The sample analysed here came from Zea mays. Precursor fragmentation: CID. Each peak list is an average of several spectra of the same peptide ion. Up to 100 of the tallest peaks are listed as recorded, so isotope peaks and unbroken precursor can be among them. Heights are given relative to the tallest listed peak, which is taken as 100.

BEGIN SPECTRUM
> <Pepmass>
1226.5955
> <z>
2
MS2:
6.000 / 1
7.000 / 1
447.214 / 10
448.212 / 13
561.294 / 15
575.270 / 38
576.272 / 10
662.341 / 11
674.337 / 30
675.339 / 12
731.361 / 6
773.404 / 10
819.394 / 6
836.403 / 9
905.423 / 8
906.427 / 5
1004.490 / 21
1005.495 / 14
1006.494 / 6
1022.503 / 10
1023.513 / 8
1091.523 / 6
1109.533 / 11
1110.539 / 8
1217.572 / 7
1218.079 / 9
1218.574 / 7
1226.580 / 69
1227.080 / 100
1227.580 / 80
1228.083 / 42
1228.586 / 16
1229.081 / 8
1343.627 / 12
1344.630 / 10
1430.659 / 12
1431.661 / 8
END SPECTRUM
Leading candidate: VNYAITSSSVSPDGTEAVVGAQDGK
Estimated probability: 90%
Modifications: none
Fragment annotation:
mz,ion
447.214,y4
448.212,b4
561.294,b5
575.270,y6
576.272,y6 M+1
662.341,b6
674.337,y7
675.339,y7 M+1
731.361,b7-H2O
773.404,y8
836.403,b8
905.423,b9-H2O
906.427,b9-H2O M+1
1004.490,b10-H2O
1005.495,b10-H2O M+1
1006.494,b10-H2O M+2
1022.503,b10
1023.513,b10 M+1
1091.523,b11-H2O
1109.533,b11
1110.539,b11 M+1
1217.572,p-H2O^2
1218.079,p-H2O^2 M+1
1218.574,p-H2O^2 M+2
1226.580,p^2
1227.080,p^2 M+1
1227.580,p^2 M+2
1228.083,p^2 M+3
1343.627,y14
1344.630,y14 M+1
1430.659,y15
1431.661,y15 M+1